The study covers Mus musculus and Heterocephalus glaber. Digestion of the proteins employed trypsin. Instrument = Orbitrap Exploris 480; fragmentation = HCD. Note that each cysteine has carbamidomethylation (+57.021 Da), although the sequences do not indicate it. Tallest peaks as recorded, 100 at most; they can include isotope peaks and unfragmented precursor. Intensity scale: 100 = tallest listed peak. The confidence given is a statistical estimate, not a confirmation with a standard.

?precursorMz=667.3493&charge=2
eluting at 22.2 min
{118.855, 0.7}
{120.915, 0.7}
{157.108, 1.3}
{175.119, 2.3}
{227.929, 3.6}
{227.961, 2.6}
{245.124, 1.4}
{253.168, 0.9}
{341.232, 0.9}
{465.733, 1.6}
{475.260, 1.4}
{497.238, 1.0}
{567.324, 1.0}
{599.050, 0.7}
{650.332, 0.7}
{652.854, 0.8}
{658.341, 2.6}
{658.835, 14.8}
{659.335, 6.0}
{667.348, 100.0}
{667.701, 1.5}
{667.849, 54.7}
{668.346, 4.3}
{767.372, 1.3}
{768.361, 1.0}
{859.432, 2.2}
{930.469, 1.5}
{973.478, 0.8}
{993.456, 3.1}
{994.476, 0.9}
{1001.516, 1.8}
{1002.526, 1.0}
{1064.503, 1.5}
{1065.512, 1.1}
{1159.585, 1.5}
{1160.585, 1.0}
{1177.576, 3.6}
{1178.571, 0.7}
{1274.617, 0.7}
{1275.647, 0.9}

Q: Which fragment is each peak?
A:
- y1, 175.119
- y5, 475.260
- y7, 767.372
- y9, 993.456
- y9++, 497.238
- y10, 1064.503
- y11, 1177.576
- b3, 341.232
- b5, 567.324
- b7, 859.432
- b8, 930.469
- b8++, 465.733
- b9, 1001.516
- b11, 1159.585
- y1-H2O, 157.108
- y2-NH3, 245.124
- b2-NH3, 253.168
- p-H2O++, 658.341
- p-NH3++, 658.835
- p++, 667.348
- p-NH3++ M+1, 659.335
- p++ M+1, 667.849
- p++ M+2, 668.346
- b9 M+1, 1002.526
- y10 M+1, 1065.512
- b11 M+1, 1160.585
- y11 M+1, 1178.571

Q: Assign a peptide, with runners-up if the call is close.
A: RLAPEYEAAASR (firm)